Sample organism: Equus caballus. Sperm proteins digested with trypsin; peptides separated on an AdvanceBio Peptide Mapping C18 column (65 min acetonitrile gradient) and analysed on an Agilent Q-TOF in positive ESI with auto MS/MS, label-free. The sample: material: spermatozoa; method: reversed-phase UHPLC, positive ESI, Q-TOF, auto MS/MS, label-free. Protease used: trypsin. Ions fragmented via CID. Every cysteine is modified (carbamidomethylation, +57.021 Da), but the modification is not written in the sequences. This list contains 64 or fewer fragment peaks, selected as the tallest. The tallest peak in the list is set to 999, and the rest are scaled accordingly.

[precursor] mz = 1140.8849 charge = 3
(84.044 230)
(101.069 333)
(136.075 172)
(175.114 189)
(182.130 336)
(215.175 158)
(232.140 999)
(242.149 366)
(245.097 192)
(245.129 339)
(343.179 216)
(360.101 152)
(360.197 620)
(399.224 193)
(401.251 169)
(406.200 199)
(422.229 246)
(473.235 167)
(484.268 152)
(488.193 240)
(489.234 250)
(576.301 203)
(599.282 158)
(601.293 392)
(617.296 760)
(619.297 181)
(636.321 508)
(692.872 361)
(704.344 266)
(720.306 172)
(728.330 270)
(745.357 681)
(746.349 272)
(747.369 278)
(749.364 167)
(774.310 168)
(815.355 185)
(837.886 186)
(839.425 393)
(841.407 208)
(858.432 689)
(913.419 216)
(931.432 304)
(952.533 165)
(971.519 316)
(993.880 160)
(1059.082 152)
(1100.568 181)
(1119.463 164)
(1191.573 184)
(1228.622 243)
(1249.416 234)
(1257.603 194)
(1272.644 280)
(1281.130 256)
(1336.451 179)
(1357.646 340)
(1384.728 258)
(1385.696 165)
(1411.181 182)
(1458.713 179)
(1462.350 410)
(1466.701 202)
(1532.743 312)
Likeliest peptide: MIIDQMQALQVLYEASQTEQELLQQEQGR
Est. probability: 99%
Modifications: none
Formula: C145H238N40O51S2
Mass error: -10.9 ppm
Share of listed intensity explained: 55%
Backbone bonds with an ion: 17 of 28
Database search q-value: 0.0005
Protein: Coiled-coil domain containing 136 (CCDC136, F6QKD5)
Protein positions: 729-757
Protein's organism: Equus caballus
Measured neutral mass: 3419.633 Da
Assigned peaks: imm E-H2O 84.044; imm Q 101.069; imm Y 136.075; y_2 232.140; int. LQ 242.149; b_2 245.129; y_3-NH3 343.179; y_3 360.197; b_4 473.235; int. TEQE 488.193; y_4 489.234; y_5-H2O 599.282; b_5 601.293; y_5 617.296; y_6-NH3 728.330; y_6 745.357; y_7-NH3 841.407; y_7 858.432; b_8-H2O 913.419; b_8 931.432; y_8 971.519; y_9 1100.568; y_10 1228.622; y_22-NH3^2 1272.644; y_22^2 1281.130; y_11 1357.646; b_12 1384.728; y_12 1458.713